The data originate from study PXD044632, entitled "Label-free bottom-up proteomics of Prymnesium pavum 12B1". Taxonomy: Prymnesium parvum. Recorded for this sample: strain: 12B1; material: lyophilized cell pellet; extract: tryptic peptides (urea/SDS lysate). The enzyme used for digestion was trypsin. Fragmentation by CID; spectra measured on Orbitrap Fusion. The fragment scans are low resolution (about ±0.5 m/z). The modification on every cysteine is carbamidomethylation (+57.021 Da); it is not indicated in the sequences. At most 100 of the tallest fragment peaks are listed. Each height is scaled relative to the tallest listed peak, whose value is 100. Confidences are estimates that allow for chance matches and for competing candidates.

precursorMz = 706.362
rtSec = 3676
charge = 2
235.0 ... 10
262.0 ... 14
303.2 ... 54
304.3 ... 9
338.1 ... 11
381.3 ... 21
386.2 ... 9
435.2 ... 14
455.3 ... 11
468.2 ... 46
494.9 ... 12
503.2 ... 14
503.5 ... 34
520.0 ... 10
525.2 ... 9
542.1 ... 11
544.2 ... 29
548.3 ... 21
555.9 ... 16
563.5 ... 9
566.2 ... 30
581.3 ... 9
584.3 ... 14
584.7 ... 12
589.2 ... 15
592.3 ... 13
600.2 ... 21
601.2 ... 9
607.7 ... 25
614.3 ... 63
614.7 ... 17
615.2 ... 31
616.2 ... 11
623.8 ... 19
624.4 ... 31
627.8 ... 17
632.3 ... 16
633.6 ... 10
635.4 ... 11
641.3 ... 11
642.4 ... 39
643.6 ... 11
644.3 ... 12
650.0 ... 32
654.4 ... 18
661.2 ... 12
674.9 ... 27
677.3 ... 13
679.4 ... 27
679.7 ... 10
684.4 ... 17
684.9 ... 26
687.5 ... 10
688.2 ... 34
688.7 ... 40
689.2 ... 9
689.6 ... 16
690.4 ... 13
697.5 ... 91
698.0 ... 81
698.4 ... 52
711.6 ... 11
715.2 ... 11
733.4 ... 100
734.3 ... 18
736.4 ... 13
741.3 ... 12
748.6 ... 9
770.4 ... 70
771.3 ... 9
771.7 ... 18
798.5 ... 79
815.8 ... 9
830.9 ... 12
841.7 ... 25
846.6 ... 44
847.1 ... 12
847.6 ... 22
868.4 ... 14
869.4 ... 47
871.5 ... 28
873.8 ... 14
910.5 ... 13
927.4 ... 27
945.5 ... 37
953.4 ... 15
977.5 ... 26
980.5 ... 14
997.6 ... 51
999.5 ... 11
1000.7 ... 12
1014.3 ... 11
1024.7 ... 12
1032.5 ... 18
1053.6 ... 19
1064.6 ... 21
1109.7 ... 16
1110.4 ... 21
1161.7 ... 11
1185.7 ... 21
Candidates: {"IAYSMITEAEKR": 0.99}
PTMs: none; Formula: C61H102N16O20S; Calculated monoisotopic mass: 1410.7177 Da; Backbone bonds with an ion: 10 of 11; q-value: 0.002; Organism: Prymnesium parvum; Neutral mass: 1410.709 Da
Peak assignments: {"303.2": "y(2)+", "503.5": "y(4)+", "632.3": "y(5)+", "733.4": "y(6)+", "846.6": "y(7)+", "977.5": "y(8)+", "1064.6": "y(9)+", "614.3": "y(10)++", "650.0": "y(11)++", "435.2": "b(4)+", "566.2": "b(5)+", "679.4": "b(6)+", "980.5": "b(9)+", "1109.7": "b(10)+", "548.3": "b(5)-H2O+", "697.5": "p-H2O++", "734.3": "y(6)+ M+1"}